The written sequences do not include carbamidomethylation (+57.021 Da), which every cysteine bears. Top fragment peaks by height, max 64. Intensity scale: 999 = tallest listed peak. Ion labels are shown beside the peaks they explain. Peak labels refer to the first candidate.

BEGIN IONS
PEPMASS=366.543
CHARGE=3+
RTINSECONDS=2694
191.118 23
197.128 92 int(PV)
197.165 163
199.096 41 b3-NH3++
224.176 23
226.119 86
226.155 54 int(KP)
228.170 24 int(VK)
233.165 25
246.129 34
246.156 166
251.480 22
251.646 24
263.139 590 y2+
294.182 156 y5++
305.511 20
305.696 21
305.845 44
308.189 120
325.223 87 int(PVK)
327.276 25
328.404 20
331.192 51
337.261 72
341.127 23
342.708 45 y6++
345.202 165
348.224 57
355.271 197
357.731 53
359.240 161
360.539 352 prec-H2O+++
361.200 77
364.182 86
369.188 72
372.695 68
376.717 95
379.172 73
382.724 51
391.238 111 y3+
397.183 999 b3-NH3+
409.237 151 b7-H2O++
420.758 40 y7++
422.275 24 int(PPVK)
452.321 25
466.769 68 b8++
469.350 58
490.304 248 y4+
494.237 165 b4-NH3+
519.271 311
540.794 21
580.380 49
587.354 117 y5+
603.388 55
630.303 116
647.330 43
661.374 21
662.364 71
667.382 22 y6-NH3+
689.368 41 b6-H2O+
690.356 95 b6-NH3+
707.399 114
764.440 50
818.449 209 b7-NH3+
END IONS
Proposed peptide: QERPPVKPF - near certain, 99%
Mods: none | Backbone bonds with an ion: 7 of 8 | Protein match: Immunoglobulin-binding protein 1 (IGBP1, P78318) | Location: 235-243 | Protein's organism: Homo sapiens | Order taken from the database: Q1-E2

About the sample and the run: Organism(s): Homo sapiens. Experimental condition: run type: fraction series; material: cell lysate tryptic digest; method: 2D SCX-RP UHPLC-MS/MS, long gradients; fraction: SCX 100 mM salt step. The experiment used HCD for fragmentation.